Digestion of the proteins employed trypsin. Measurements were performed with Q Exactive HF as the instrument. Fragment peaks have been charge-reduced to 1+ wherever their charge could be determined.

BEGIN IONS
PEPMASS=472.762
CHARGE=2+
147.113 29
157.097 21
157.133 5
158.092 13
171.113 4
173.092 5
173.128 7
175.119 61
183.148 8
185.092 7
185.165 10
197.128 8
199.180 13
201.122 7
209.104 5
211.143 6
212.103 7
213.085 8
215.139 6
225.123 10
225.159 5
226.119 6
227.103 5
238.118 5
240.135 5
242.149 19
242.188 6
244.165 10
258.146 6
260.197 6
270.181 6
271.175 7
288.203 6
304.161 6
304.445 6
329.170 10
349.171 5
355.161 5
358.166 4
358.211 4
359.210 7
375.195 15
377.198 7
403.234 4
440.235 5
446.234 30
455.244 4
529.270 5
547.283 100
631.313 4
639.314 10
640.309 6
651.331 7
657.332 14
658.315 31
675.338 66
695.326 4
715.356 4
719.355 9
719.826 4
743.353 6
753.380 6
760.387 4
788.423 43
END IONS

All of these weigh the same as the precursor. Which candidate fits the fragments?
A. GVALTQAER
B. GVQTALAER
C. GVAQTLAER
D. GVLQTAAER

Which one? D, GVLQTAAER.

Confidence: 99%
Marked peaks: 157.097: b2 | 158.092: y1-NH3 | 173.092: int(TA) | 175.119: y1 | 242.149: int(LQ) | 242.188: a3 | 270.181: b3 | 304.161: y2 | 329.170: y6-H2O++ | 375.195: y3 | 446.234: y4 | 529.270: y5-H2O | 547.283: y5 | 657.332: y6-H2O | 658.315: y6-NH3 | 675.338: y6 | 753.380: b8-NH3 | 788.423: y7